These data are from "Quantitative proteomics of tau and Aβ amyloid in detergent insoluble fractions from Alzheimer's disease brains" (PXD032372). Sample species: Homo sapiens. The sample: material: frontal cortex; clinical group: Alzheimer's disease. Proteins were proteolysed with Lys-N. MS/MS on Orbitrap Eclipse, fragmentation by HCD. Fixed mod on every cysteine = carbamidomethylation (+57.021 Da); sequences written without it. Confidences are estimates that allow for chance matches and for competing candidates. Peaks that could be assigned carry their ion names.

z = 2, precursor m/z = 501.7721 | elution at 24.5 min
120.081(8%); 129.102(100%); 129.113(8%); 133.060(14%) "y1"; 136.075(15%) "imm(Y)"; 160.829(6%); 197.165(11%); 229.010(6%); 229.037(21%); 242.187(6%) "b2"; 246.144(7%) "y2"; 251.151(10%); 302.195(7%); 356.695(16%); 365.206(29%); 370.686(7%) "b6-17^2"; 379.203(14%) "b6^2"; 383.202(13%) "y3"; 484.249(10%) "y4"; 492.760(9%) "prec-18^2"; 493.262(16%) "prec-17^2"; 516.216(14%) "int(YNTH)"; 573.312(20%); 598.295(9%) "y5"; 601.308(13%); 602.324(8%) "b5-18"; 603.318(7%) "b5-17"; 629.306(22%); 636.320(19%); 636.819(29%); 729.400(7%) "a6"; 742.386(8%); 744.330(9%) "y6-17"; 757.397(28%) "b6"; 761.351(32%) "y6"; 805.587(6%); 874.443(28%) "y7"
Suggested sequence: KLYNTHLN
Posterior probability: 0.99
Other possibilities: none found
Modifications: none; Calculated mass: 1001.5294 Da; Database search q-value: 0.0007; Protein match: Unconventional myosin-Va (MYO5A, Q9Y4I1); Protein positions: 526-533; Taxon: Homo sapiens